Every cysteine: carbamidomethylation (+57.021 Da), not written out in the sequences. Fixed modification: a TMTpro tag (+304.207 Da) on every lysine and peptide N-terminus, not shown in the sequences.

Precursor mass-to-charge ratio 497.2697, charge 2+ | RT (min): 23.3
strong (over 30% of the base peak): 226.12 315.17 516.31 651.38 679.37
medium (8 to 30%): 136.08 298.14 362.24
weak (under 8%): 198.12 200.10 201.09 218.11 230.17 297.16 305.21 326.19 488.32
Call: GPGYPQA
Certainty: almost certain
PTMs: only the fixed ones; Chemical formula: C39[13C]7H69N9[15N]2O13; Precursor error: -0.3 ppm; Cleavages seen: 4 of 6; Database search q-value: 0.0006; From protein: Endophilin-A1 (Sh3gl2, Q62420); Position in protein: 83-89; Taxon: Mus musculus; Neutral mass: 992.525 Da; Termini: one end was not made by the enzyme; Order taken from the database: P2-G3, Q6-A7
Identified fragments:
- b4, 679.37
- a4, 651.38
- internal PQ, 226.12
- y3, 315.17
- b3, 516.31
- y3-NH3, 298.14
- imm(Y), 136.08
- b1, 362.24
- internal PQ-CO, 198.12
- y2, 218.11
- y2-H2O, 200.10
- y2-NH3, 201.09
- whole tag, 305.21
- a3, 488.32
- y3-H2O, 297.16

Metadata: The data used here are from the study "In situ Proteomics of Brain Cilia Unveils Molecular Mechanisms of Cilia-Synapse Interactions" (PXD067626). The sample originates from Mus musculus. Sample conditions: extract: streptavidin-enriched biotinylated proteins; fraction: fraction 3. The sample was digested using trypsin. The fragments were produced by HCD.